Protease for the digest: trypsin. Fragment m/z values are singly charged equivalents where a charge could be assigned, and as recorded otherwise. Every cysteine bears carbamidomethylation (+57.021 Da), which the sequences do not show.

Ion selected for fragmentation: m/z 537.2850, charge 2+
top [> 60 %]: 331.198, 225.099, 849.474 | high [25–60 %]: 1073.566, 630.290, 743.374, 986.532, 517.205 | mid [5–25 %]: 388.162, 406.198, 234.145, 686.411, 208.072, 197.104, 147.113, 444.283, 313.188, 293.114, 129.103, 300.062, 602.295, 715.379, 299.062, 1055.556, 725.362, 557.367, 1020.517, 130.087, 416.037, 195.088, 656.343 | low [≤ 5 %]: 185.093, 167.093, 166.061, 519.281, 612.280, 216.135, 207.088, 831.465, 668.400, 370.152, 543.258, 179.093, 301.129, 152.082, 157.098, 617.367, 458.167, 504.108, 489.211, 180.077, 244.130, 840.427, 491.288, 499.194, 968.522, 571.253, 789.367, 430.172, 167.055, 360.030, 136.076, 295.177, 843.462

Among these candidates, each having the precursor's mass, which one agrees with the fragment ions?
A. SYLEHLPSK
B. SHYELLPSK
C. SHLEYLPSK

Answer B: SHYELLPSK. b and y ions with a match: 8 for A, 14 for B and 10 for C.

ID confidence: firm, 99%
Labelled peaks: 147.11 -> y1 +K | 234.15 -> y2 +S | 331.20 -> y3 +P | 444.28 -> y4 +L | 557.37 -> y5 +L | 686.41 -> y6 +E | 849.47 -> y7 +Y | 986.53 -> y8 +H | 225.10 -> b2 +SH | 388.16 -> b3 +Y | 517.21 -> b4 +E | 630.29 -> b5 +L | 743.37 -> b6 +L | 840.43 -> b7 +P | 129.10 -> y1-H2O | 130.09 -> y1-NH3 | 216.14 -> y2-H2O | 313.19 -> y3-H2O | 668.40 -> y6-H2O | 831.47 -> y7-H2O | 968.52 -> y8-H2O | 207.09 -> b2-H2O | 370.15 -> b3-H2O | 499.19 -> b4-H2O | 612.28 -> b5-H2O | 725.36 -> b6-H2O | 197.10 -> a2 | 489.21 -> a4 | 602.30 -> a5 | 715.38 -> a6 | 1073.57 -> parent | 157.10 -> internal-PS-CO | 185.09 -> internal-PS | 293.11 -> internal-YE | 301.13 -> internal-HY | 406.20 -> internal-YEL | 430.17 -> internal-HYE | 519.28 -> internal-YELL | 543.26 -> internal-HYEL | 136.08 -> Imm-Y